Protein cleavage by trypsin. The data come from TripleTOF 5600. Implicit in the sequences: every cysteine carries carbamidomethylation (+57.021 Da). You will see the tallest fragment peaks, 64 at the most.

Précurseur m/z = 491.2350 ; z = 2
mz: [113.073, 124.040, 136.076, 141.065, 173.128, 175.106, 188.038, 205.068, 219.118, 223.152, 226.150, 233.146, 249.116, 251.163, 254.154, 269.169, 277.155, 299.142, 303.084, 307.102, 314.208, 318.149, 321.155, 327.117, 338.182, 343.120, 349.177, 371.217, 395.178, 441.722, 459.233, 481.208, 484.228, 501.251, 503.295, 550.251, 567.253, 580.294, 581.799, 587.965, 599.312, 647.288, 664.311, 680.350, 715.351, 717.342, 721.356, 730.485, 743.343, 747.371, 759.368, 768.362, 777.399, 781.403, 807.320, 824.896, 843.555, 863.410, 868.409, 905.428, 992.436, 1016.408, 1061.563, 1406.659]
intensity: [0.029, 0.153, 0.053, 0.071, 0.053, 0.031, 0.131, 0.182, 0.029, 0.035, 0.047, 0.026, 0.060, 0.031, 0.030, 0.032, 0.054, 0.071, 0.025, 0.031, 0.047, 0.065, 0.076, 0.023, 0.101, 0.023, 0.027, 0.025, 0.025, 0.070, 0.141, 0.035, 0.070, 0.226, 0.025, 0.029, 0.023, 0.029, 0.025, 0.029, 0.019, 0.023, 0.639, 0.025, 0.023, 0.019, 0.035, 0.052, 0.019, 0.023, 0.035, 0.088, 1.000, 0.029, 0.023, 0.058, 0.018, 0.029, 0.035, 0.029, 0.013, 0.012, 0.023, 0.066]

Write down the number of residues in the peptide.
Peptide length = 7 residues.

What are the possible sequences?
GM(ox)LYYYR - 95%

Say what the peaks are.
136.076 imm Y
141.065 b2-CH4SO
205.068 b2
277.155 internal-LY
318.149 b3
321.155 y2-NH3
338.182 y2
459.233 parent-CH4SO^2
481.208 b4
484.228 y3-NH3
501.251 y3
647.288 y4-NH3
664.311 y4
743.343 b6-CH4SO
777.399 y5

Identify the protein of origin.
ADP-ribosylation factor GTPase-activating protein AGD1 (AGD1, Q9FIT8), residues 317 to 323 (shared; other genes: 7).

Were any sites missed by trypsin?
No missed sites.

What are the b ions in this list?
b2, b3 and b4.

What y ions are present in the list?
y2, y3, y4 and y5.